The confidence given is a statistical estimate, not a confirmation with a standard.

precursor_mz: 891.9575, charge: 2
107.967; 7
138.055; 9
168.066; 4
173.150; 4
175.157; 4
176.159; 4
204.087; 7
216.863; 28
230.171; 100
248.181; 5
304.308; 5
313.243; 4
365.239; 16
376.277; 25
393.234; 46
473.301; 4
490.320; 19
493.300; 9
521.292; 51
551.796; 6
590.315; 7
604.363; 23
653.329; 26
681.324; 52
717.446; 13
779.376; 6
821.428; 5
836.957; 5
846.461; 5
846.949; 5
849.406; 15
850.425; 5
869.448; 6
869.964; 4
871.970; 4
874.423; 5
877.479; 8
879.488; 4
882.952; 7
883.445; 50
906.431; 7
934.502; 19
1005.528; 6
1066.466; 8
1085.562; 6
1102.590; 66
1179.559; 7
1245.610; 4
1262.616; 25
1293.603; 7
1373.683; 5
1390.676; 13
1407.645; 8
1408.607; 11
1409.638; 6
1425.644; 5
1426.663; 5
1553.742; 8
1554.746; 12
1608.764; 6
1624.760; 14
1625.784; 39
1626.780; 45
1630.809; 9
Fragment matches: 376.277 y1 +K[TMT6plex]; 490.320 y2 +N; 604.363 y3 +N; 717.446 y4 +L; 877.479 y5 +C[Carbamidomethyl]; 934.502 y6 +G; 1005.528 y7 +A; 1102.590 y8 +P; 551.796 y8++; 1262.616 y9 +C[Carbamidomethyl]; 1390.676 y10 +Q; 393.234 b1 +[TMT6plex]-Y; 521.292 b2 +Q; 681.324 b3 +C[Carbamidomethyl]; 849.406 b5 +PA; 906.431 b6 +G; 1066.466 b7 +C[Carbamidomethyl]; 1179.559 b8 +L; 1293.603 b9 +N; 1407.645 b10 +N; 1085.562 y8-NH3; 1245.610 y9-NH3; 365.239 a1; 493.300 a2; 653.329 a3; 882.952 parent-H2O++; 883.445 parent-NH3++; 230.171 whole tag
Assignment: [TMT6plex]-YQC[Carbamidomethyl]PAGC[Carbamidomethyl]LNNK[TMT6plex]
Confidence in the match: 99%
Calculated monoisotopic mass: 1781.8959 Da; Precursor mass error: +2.6 ppm; Intensity explained: 67%; Bond coverage: 10 of 10; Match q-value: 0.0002; Protein match: Cysteine-rich secretory protein LCCL domain containing 2 (Crispld2, A0A0G2JUW3); Protein positions: 383-393; Organism: Rattus norvegicus; Neutral mass: 1781.900 Da; Order not shown by the fragments: none

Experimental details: The sample was prepared from Rattus norvegicus. Recorded for this sample: material: adenohypophysis; multiplexed conditions: negative control and GnRH (gonadorelin) treated. The sample was digested using trypsin. Instrument = Q Exactive HF; fragmentation = HCD.